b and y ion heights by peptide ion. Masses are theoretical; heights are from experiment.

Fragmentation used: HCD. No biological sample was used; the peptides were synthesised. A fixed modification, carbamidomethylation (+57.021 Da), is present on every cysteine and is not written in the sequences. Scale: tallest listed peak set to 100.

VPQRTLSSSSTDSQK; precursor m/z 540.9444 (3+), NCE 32
1140.538:0.51% = y11
1043.548:0.42% = b10
1039.490:0.53% = y10
956.516:1.10% = b9
926.406:11.49% = y9
869.484:1.48% = b8
839.374:10.38% = y8
782.452:2.93% = b7
761.379:100.00% = y14 2+
752.342:22.45% = y7
712.852:29.86% = y13 2+
665.310:16.76% = y6
648.823:5.95% = y12 2+
630.315:1.35% = b12 2+
582.336:1.92% = b5
578.278:12.26% = y5
477.230:6.23% = y4
435.246:0.52% = b8 2+
391.730:1.97% = b7 2+
362.203:12.70% = y3
348.214:2.11% = b6 2+
333.159:0.56% = y6 2+
291.672:1.49% = b5 2+
289.643:0.48% = y5 2+
275.171:2.04% = y2
197.128:2.76% = b2
147.113:5.41% = y1

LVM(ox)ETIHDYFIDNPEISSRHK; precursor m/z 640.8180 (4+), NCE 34
1493.698:4.80% = b12
1265.587:10.94% = b10
1182.586:13.83% = y10
1118.519:7.86% = b9
1067.559:15.62% = y9
1036.513:6.86% = y17 2+
953.516:56.88% = y8
929.448:18.38% = y15 2+
860.918:12.08% = y14 2+
856.464:36.89% = y7
840.428:4.32% = b7
805.386:4.69% = b20 3+
803.405:7.27% = y13 2+
783.371:16.87% = y19 3+
747.353:10.23% = b12 2+
734.359:4.44% = y18 3+
727.421:100.00% = y6
721.873:9.45% = y12 2+
691.345:3.68% = y17 3+
648.339:9.16% = y11 2+
633.297:9.05% = b10 2+
619.967:8.70% = y15 3+
614.337:90.67% = y5
591.797:11.00% = y10 2+
590.285:4.86% = b5
559.763:4.31% = b9 2+
534.283:17.66% = y9 2+
527.305:19.23% = y4
489.238:3.06% = b4
477.262:76.76% = y8 2+
440.273:3.66% = y3
428.735:3.08% = y7 2+
364.214:10.52% = y6 2+
360.195:8.10% = b3
307.672:3.70% = y5 2+
284.172:10.22% = y2
213.160:48.44% = b2
147.113:21.89% = y1

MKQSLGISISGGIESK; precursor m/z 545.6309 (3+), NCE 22
958.539:3.71% = b9
877.463:25.90% = y9
845.455:18.32% = b8
790.430:14.47% = y8
758.423:24.10% = b7
752.422:2.70% = y15 2+
701.374:2.93% = b14 2+
688.375:1.28% = y14 2+
677.346:100.00% = y7
645.339:11.06% = b6
590.314:50.44% = y6
588.317:4.81% = b5
580.311:0.93% = b12 2+
551.800:2.47% = b11 2+
533.293:11.61% = y5
524.288:4.06% = y11 2+
523.289:17.49% = b10 2+
495.777:2.35% = y10 2+
479.773:8.17% = b9 2+
476.271:1.23% = y4
475.233:1.34% = b4
439.235:10.75% = y9 2+
423.231:16.09% = b8 2+
395.719:8.94% = y8 2+
388.201:1.03% = b3
379.715:7.07% = b7 2+
363.187:2.70% = y3
339.177:12.81% = y7 2+
323.173:0.77% = b6 2+
260.143:2.46% = b2
234.145:5.20% = y2
147.113:3.05% = y1

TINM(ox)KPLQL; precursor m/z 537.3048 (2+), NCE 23
859.471:31.71% = y7
745.428:3.27% = y6
598.392:3.20% = y5
486.781:1.06% = y8 2+
476.217:1.79% = b4
471.758:7.09% = b8 2+
470.297:2.79% = y4
430.239:14.94% = y7 2+
329.182:4.82% = b3
260.160:2.96% = y2
215.139:100.00% = b2
132.102:3.31% = y1